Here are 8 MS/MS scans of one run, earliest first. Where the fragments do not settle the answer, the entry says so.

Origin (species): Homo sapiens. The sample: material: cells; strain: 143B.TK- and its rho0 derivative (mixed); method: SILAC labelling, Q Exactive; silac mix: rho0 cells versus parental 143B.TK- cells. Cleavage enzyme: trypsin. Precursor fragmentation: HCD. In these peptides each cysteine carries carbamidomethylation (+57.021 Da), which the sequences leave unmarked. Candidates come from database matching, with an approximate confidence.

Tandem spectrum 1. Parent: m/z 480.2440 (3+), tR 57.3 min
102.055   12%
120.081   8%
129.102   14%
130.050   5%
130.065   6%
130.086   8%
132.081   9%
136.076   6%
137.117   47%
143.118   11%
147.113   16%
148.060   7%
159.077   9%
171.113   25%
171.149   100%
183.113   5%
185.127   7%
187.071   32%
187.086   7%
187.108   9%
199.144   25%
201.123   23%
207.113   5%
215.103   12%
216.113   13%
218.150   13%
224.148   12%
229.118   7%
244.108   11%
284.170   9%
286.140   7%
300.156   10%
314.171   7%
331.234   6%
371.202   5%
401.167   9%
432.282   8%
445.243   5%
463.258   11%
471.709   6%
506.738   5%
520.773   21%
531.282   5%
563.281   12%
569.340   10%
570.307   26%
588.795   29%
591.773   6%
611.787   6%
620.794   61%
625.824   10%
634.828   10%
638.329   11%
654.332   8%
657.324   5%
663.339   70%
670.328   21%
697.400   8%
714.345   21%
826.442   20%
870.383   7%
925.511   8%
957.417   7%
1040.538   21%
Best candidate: (ac)-AGEVDVEQHTLAK
Estimated confidence: confident, 99%
Modified residues: acetylation on the N-terminus | Share of listed intensity explained: 37%
Annotation: 102.055 (immonium E), 129.102 (y(1)-18), 130.086 (y(1)-17), 147.113 (y(1)), 201.123 (y(2)-17), 218.150 (y(2)), 286.140 (int(GEV)), 314.171 (int(VDV)), 331.234 (y(3)), 401.167 (int(GEVD)), 432.282 (y(4)), 463.258 (y(8)^2), 520.773 (y(9)^2), 569.340 (y(5)), 570.307 (y(10)^2), 625.824 (y(11)-18^2), 634.828 (y(11)^2), 654.332 (y(12)-18^2), 663.339 (y(12)^2), 697.400 (y(6)), 826.442 (y(7)), 870.383 (b(8)), 925.511 (y(8)), 1040.538 (y(9))

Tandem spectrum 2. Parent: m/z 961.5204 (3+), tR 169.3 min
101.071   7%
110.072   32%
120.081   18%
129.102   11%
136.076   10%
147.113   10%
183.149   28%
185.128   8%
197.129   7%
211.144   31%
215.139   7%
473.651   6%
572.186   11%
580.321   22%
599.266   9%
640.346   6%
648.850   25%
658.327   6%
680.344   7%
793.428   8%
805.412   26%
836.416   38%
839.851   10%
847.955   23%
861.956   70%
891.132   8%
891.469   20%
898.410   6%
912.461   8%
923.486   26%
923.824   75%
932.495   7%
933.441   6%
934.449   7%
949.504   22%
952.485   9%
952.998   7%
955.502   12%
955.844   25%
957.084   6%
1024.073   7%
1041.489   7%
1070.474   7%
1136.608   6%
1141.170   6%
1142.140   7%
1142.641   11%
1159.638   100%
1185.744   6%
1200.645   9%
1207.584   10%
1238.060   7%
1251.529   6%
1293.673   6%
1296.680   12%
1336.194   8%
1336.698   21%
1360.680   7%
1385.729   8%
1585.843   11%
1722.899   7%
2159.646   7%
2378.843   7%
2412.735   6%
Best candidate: LPSGEDYNLKLELLHPIIPEQSTFK as its M+1 isotope
Estimated confidence: probable, 90%
Modified residues: none | Share of listed intensity explained: 73%
Annotation: 101.071 (immonium Q), 110.072 (immonium H), 120.081 (immonium F), 129.102 (y(1)-18), 136.076 (immonium Y), 147.113 (y(1)), 183.149 (a(2)), 211.144 (b(2)), 580.321 (y(10)^2), 599.266 (b(6)), 640.346 (y(11)-17^2), 648.850 (y(11)^2), 680.344 (b(12)^2), 793.428 (b(14)^2), 836.416 (y(7)), 861.956 (b(15)^2), 891.132 (y(23)^3), 891.469 (y(23)^3 isotope), 923.486 (y(24)^3), 923.824 (y(24)^3 isotope), 949.504 (y(8)), 955.502 (parent-17^3), 955.844 (parent-17^3 isotope), 1136.608 (b(20)^2), 1142.140 (y(19)^2), 1142.641 (y(19)^2 isotope), 1159.638 (y(10)), 1200.645 (b(21)^2), 1296.680 (y(11)), 1336.194 (y(23)^2), 1336.698 (y(23)^2 isotope), 1585.843 (b(14)), 1722.899 (b(15))

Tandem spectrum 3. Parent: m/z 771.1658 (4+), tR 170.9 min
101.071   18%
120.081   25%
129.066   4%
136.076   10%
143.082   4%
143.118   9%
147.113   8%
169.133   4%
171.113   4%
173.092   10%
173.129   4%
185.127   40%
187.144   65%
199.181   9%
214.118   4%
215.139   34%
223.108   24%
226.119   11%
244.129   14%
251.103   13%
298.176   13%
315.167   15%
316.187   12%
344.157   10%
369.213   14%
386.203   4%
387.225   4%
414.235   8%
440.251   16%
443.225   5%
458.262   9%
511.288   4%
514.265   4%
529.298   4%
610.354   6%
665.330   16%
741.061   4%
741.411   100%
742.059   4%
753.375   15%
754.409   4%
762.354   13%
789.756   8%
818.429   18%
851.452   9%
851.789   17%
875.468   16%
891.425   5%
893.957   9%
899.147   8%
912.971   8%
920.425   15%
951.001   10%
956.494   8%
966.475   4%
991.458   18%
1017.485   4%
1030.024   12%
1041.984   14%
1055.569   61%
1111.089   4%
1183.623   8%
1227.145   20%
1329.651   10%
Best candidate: TLTAAAVSGAQPILSKLEPQIASASEYAHR as its M+1 isotope
Estimated confidence: probable, 90%
Modified residues: none | Share of listed intensity explained: 63%
Annotation: 101.071 (immonium Q), 129.066 (int(GA)), 136.076 (immonium Y), 143.082 (int(AA)), 143.118 (int(AV-28)), 171.113 (int(AV)), 173.092 (int(TA)), 185.127 (int(IA)), 187.144 (a(2)), 214.118 (int(AAA)), 215.139 (b(2)), 226.119 (int(QP)), 244.129 (int(TAA)), 298.176 (b(3)-18), 315.167 (int(TAAA)), 316.187 (b(3)), 344.157 (int(SGAQ)), 369.213 (b(4)-18), 387.225 (b(4)), 440.251 (b(5)-18), 458.262 (b(5)), 511.288 (b(6)-18), 529.298 (b(6)), 610.354 (b(7)-18), 665.330 (y(12)^2), 754.409 (b(9)-18), 762.354 (y(6)), 818.429 (y(23)^3), 851.452 (y(24)^3), 851.789 (y(24)^3 isotope), 893.957 (y(16)^2), 920.425 (y(8)), 991.458 (y(9)), 1055.569 (y(19)^2), 1111.089 (y(20)-17^2), 1183.623 (y(22)^2), 1227.145 (y(23)^2), 1329.651 (y(12))

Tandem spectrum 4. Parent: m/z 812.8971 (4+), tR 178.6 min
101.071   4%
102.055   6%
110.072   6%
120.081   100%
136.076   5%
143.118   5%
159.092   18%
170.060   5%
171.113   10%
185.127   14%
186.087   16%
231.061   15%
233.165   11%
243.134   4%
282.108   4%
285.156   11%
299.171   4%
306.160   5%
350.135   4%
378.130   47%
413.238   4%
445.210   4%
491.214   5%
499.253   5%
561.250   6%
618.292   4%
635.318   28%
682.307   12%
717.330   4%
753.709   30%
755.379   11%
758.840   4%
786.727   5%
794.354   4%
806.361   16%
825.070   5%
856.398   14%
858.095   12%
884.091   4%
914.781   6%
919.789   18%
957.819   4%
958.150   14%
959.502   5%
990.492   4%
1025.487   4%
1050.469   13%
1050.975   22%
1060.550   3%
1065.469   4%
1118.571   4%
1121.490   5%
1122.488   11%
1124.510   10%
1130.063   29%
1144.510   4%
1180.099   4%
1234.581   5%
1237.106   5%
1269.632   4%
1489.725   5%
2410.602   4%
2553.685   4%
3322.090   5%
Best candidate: DDFLGQVDVPLSHLPTEDPTMERPYTFK as its M+1 isotope
Estimated confidence: probable, 90%
Modified residues: none | Share of listed intensity explained: 59%
Annotation: 101.071 (immonium Q), 102.055 (immonium E), 110.072 (immonium H), 120.081 (immonium F), 136.076 (immonium Y), 143.118 (int(LG-28)), 171.113 (int(LG)), 186.087 (int(GQ)), 231.061 (b(2)), 285.156 (int(GQV)), 299.171 (int(LGQ)), 350.135 (a(3)), 378.130 (b(3)), 491.214 (b(4)), 635.318 (y(10)^2), 753.709 (y(19)^3), 786.727 (y(20)^3), 825.070 (y(21)^3), 856.398 (y(14)^2), 858.095 (y(22)^3), 919.789 (y(24)^3), 1130.063 (y(19)^2), 1237.106 (y(21)^2), 1269.632 (y(10))

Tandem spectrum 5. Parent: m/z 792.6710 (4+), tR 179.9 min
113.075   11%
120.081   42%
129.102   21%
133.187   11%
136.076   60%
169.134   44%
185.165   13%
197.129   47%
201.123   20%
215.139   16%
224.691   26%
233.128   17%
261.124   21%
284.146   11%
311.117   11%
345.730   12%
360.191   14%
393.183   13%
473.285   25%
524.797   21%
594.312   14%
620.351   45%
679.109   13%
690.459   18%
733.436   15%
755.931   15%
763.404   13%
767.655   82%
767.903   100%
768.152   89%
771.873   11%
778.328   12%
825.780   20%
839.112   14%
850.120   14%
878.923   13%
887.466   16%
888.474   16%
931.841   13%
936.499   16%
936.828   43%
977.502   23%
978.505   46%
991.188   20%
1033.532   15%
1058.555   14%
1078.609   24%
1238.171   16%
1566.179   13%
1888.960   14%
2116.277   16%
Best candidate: VPYFNAPVYLENKEQIGKVDEIFGQLR as its M+1 isotope
Estimated confidence: probable, 90%
Modified residues: none | Share of listed intensity explained: 64%
Annotation: 120.081 (immonium F), 136.076 (immonium Y), 169.134 (a(2)), 197.129 (b(2)), 360.191 (b(3)), 473.285 (y(4)), 620.351 (y(5)), 733.436 (y(6)), 767.655 (y(26)^4), 767.903 (y(26)^4 isotope), 768.152 (y(26)^4 2nd isotope), 825.780 (y(21)^3), 887.466 (y(23)^3), 888.474 (b(8)), 936.499 (y(24)^3), 936.828 (y(24)^3 isotope), 977.502 (y(8)), 978.505 (y(8) isotope), 1033.532 (b(9)-18), 1058.555 (y(18)^2), 1238.171 (y(21)^2), 1888.960 (b(16)-17)

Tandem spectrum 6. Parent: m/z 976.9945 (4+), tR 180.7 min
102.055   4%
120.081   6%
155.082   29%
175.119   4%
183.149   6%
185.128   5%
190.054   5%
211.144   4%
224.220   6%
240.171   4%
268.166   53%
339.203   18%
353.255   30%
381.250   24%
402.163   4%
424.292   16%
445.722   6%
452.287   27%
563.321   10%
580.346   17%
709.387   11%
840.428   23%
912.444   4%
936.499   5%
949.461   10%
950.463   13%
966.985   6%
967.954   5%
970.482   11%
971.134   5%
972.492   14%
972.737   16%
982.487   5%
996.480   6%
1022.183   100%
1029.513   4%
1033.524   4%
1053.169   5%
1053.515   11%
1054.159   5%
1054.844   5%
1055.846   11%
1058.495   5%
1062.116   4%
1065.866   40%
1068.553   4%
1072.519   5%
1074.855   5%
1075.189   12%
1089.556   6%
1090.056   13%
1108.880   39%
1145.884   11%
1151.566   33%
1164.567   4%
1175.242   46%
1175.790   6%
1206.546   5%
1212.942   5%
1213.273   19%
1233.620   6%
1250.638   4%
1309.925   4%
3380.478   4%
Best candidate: GPLLAQEMPTVSVLEYALPQRPPQGPEDDRDLSER as its M+1 isotope
Estimated confidence: probable, 85%
Modified residues: none | Share of listed intensity explained: 74%
Annotation: 102.055 (immonium E), 155.082 (b(2)), 175.119 (y(1)), 183.149 (int(PL-28)), 185.128 (int(LA)), 211.144 (int(PL)), 240.171 (a(3)), 268.166 (b(3)), 339.203 (int(LPQ)), 353.255 (a(4)), 381.250 (b(4)), 424.292 (a(5)), 445.722 (y(7)^2), 452.287 (b(5)), 563.321 (b(6)-17), 580.346 (b(6)), 709.387 (b(7)), 840.428 (b(8)), 972.492 (parent-17^4), 972.737 (parent-17^4 isotope), 996.480 (y(17)^2), 1022.183 (y(27)^3), 1065.866 (y(28)^3), 1108.880 (y(29)^3), 1151.566 (y(30)^3), 1175.242 (y(31)^3), 1212.942 (y(32)^3), 1213.273 (y(32)^3 isotope), 1250.638 (y(33)^3)

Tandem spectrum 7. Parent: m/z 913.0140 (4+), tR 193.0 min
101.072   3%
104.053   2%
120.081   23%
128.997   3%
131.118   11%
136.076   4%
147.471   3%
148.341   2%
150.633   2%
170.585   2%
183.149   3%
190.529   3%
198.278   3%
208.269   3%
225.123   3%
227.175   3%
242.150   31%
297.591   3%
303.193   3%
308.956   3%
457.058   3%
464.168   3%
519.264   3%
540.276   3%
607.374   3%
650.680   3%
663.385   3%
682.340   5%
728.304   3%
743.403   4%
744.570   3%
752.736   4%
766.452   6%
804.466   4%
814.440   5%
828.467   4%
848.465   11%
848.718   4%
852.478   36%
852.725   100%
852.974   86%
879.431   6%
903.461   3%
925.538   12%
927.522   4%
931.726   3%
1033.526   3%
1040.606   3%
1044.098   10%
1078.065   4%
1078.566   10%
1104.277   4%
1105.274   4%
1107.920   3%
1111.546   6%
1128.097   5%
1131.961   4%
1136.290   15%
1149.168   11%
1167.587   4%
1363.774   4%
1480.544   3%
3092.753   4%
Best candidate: LQPPSGTELPAFNPIVHPSAITQVLLLANPQKEK as its M+1 isotope
Estimated confidence: possible, 45%
Runners-up: LQPPSGTELPAFNPIVHPSAITQ(deam)VLLLANPQKEK (unlikely, 10%)
Deamidation and a 13C precursor both add about 1 Da.
Annotation, assuming the first: 101.072 (immonium Q), 120.081 (immonium F), 225.123 (b(2)-17), 242.150 (b(2)), 743.403 (y(6)), 814.440 (y(7)), 925.538 (y(17)^2), 927.522 (y(8)), 1040.606 (y(9)), 1136.290 (y(32)^3)

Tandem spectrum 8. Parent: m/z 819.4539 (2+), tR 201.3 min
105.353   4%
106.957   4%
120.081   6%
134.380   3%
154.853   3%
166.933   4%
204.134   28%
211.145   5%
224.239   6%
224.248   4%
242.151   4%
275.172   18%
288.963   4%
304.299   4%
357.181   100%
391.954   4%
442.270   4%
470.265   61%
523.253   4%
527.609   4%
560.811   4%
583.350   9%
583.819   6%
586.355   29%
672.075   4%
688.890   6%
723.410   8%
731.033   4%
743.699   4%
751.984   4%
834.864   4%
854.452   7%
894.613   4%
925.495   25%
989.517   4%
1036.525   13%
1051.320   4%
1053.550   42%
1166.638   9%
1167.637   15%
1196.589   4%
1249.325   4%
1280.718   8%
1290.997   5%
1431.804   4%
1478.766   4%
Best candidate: LFPLIQAMHPTLAGK as its M+1 isotope
Estimated confidence: probable, 90%
Modified residues: none | Share of listed intensity explained: 42%
Annotation: 120.081 (immonium F), 204.134 (y(2)), 242.151 (int(LAG)), 275.172 (y(3)), 583.819 (y(11)^2), 586.355 (y(6)), 688.890 (y(13)^2), 723.410 (y(7)), 854.452 (y(8)), 925.495 (y(9)), 1036.525 (y(10)-17), 1053.550 (y(10)), 1166.638 (y(11)), 1167.637 (y(11) isotope)